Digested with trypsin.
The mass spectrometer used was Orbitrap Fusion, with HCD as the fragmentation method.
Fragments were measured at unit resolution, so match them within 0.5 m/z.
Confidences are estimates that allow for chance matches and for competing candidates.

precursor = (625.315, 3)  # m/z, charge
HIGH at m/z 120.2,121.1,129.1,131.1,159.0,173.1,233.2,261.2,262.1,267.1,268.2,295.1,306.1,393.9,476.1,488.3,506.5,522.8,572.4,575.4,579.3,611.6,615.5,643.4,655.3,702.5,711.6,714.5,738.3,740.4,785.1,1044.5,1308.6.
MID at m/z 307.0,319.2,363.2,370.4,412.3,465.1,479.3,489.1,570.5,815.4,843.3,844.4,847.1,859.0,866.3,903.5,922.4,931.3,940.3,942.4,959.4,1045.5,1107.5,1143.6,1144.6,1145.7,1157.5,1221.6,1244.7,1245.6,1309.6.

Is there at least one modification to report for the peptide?
Yes, record oxidation on M9.

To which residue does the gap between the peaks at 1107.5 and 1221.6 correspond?
Observed 114.1, residue mass 114.0, matched to asparagine (N).

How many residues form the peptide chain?
16 residues in total.

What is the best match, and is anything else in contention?
SAFFLSNGM(ox)YPHKLVF 0.99

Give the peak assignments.
y4 506.5, y5 643.4, y6 740.4, y7 903.5, y9 1107.5, y10 1221.6, y10²⁺ 611.6, y11 1308.6, y12²⁺ 711.6, y13²⁺ 785.1, b2 159.0, b3 306.1, b15³⁺ 570.5, y4-H2O 488.3, y12-H2O²⁺ 702.5, a2 131.1, immonium F 120.2, y11 13C 1309.6

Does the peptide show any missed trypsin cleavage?
The sequence shows 1: after K13.

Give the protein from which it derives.
60S ribosomal protein L6 (rpl6.S, A0A8J0TXA4), residues 278 to 293; the same sequence is also encoded elsewhere (other genes: 2).